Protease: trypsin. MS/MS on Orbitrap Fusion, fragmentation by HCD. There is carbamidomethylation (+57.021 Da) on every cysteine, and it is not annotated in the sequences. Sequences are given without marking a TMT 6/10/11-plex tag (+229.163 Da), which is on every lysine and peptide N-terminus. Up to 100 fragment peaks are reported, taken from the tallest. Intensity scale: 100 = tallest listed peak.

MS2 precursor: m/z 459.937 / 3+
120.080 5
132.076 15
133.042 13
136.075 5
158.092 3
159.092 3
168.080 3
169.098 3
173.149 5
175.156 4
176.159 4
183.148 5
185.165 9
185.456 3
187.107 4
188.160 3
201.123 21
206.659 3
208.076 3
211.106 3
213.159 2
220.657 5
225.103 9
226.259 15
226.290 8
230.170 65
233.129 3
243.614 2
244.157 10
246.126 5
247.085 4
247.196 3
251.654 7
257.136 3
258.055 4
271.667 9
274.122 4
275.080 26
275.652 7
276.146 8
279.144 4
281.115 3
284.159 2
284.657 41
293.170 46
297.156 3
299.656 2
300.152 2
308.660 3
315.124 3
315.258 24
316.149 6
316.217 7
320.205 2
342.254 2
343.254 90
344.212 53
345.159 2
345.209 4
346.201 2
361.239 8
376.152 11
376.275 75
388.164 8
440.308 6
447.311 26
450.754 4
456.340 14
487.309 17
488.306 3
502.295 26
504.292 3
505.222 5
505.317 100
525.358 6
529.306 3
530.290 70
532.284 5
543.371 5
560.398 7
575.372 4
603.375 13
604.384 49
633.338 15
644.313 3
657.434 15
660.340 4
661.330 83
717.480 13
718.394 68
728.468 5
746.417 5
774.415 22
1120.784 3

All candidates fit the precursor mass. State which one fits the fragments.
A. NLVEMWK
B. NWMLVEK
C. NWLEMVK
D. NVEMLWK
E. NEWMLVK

B, that is, NWMLVEK.

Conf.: very strong
Fragment ions:
376.275	y1
505.317	y2
604.384	y3
344.212	b1
530.290	b2
661.330	b3
774.415	b4
487.309	y2-H2O
244.157	y2-H2O^2
316.217	a1
502.295	a2
633.338	a3
746.417	a4
185.165	int. LV-CO
213.159	int. LV
159.092	imm W
230.170	whole tag